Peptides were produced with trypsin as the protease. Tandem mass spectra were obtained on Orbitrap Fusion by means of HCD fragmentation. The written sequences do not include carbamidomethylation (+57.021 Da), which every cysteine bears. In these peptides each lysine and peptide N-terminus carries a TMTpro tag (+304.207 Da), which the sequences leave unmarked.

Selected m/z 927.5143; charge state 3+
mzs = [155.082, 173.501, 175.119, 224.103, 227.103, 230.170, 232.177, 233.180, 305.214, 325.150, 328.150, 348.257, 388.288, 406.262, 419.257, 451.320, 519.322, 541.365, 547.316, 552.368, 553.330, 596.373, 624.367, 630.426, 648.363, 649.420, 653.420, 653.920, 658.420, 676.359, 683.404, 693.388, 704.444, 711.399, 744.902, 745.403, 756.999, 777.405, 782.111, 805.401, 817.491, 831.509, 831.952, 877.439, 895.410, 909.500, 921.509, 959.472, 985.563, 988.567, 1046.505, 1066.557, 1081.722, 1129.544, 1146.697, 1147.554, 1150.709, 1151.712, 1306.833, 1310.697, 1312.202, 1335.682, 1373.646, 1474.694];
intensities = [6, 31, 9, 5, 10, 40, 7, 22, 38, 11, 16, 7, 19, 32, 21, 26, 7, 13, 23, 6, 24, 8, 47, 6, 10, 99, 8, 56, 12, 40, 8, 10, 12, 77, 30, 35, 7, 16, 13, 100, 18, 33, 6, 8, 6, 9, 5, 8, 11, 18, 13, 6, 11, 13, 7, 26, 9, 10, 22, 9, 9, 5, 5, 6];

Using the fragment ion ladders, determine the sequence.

The 3+ precursor at m/z 927.5143 corresponds to a neutral mass of 2779.521 Da.

Reading the y ions from the C-terminus, with water plus a proton (19.018) as the start:
y1 451.320: +432.302 = K(+304.21)
y2 552.368: +101.048 = T
y3 649.420: +97.052 = P
y4 1081.722: +432.302 = K(+304.21)
y6 1306.833: +225.111 = a mass that would fit P + Q
From the final y ion to the whole peptide (MH+): 1473.70 = residues left unassigned

b ladder, read from the N-terminal end, beginning with a proton (1.007):
b1 419.257: +418.250 = N with the terminal +304.21
b2 547.316: +128.059 = Q
b3 676.359: +129.043 = E
b4 805.401: +129.042 = E
b6 959.472: +154.071 = a mass that would fit G + P
b7 1046.505: +87.033 = S
b8 1147.554: +101.049 = T
b10 1373.646: +226.092 = a mass that would fit E + P
b11 1474.694: +101.048 = T

Partial sequence: NQEE{154.071}ST{226.092}T{225.111}KPTK.

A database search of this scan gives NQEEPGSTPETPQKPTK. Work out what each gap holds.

154.071: PG, 154.074 by calculation
226.092: PE, 226.095 by calculation
225.111: PQ, 225.111 by calculation
Calculated mass 2779.517 Da; observed 2779.521 Da.

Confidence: 99%
Annotation:
m/z 155.082: int. PG
m/z 227.103: int. EP
m/z 305.214: whole tag
m/z 328.150: int. TPE
m/z 419.257: b1
m/z 451.320: y1
m/z 519.322: a2
m/z 541.365: y4 2+
m/z 547.316: b2
m/z 552.368: y2
m/z 648.363: a3
m/z 649.420: y3
m/z 653.920: y6 2+
m/z 658.420: int. PQK
m/z 676.359: b3
m/z 704.444: y7 2+
m/z 777.405: a4
m/z 805.401: b4
m/z 817.491: y9 2+
m/z 921.509: p-H2O 3+
m/z 959.472: b6
m/z 985.563: int. PETPQK
m/z 988.567: y13 2+
m/z 1046.505: b7
m/z 1066.557: b14 2+
m/z 1081.722: y4
m/z 1129.544: b8-H2O
m/z 1147.554: b8
m/z 1306.833: y6
m/z 1373.646: b10
m/z 1474.694: b11